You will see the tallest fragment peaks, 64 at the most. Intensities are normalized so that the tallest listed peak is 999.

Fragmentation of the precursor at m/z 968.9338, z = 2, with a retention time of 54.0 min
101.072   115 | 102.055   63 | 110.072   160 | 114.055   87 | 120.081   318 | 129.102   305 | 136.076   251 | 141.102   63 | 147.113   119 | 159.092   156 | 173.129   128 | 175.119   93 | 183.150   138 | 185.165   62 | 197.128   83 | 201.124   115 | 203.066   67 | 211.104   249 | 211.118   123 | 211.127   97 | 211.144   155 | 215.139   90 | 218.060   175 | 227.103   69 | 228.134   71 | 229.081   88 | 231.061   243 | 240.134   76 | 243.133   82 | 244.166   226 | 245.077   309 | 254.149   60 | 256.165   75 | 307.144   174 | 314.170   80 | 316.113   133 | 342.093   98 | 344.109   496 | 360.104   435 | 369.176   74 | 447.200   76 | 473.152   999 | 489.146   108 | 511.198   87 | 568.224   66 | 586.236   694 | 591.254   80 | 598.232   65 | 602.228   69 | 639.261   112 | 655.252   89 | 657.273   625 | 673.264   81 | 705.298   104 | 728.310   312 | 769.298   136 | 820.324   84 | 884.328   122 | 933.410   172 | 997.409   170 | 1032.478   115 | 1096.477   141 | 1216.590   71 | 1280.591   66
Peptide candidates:
1. [Acetyl]-ADDEIAALVIDNGSGM[Oxidation]C[Carbamidomethyl]K (99%)
Modified residues: acetylation on the N-terminus, oxidation on M16 and carbamidomethylation on C17 | Molecular formula: C78H129N21O32S2 | Calculated mass: 1935.8554 Da | Precursor mass error: -1.2 ppm | Matched intensity: 68% | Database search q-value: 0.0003 | Observed mass: 1935.853 Da | Residues the ladder does not order: G15-M16
Peak annotations:
101.072   115 "?" | 102.055   63 "imm E" | 110.072   160 "?" | 114.055   87 "b1" | 120.081   318 "?" | 129.102   305 "y1-H2O" | 136.076   251 "?" | 141.102   63 "?" | 147.113   119 "y1" | 159.092   156 "?" | 173.129   128 "?" | 175.119   93 "?" | 183.150   138 "?" | 185.165   62 "?" | 197.128   83 "?" | 201.124   115 "?" | 203.066   67 "internal-DD-CO" | 211.104   249 "?" | 211.118   123 "?" | 211.127   97 "?" | 211.144   155 "?" | 215.139   90 "internal-EI-CO" | 218.060   175 "?" | 227.103   69 "?" | 228.134   71 "?" | 229.081   88 "b2" | 231.061   243 "internal-DD" | 240.134   76 "?" | 243.133   82 "internal-EI" | 244.166   226 "?" | 245.077   309 "internal-DE" | 254.149   60 "?" | 256.165   75 "internal-IAA" | 307.144   174 "y2" | 314.170   80 "internal-EIA" | 316.113   133 "a3" | 342.093   98 "internal-DDE-H2O" | 344.109   496 "b3" | 360.104   435 "internal-DDE" | 369.176   74 "?" | 447.200   76 "y4-CH4SO" | 473.152   999 "b4" | 489.146   108 "?" | 511.198   87 "y4" | 568.224   66 "b5-H2O" | 586.236   694 "b5" | 591.254   80 "y6-CH4SO" | 598.232   65 "y5" | 602.228   69 "?" | 639.261   112 "b6-H2O" | 655.252   89 "y6" | 657.273   625 "b6" | 673.264   81 "?" | 705.298   104 "y7-CH4SO" | 728.310   312 "b7" | 769.298   136 "y7" | 820.324   84 "y8-CH4SO" | 884.328   122 "y8" | 933.410   172 "y9-CH4SO" | 997.409   170 "y9" | 1032.478   115 "y10-CH4SO" | 1096.477   141 "y10" | 1216.590   71 "?" | 1280.591   66 "y12"

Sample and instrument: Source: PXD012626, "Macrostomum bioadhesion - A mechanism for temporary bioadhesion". The analysed material came from Macrostomum lignano. Conditions of this sample: strain: DV1. Enzymatic digestion was performed using trypsin. The mass spectrometer used was Q Exactive, with HCD as the fragmentation method.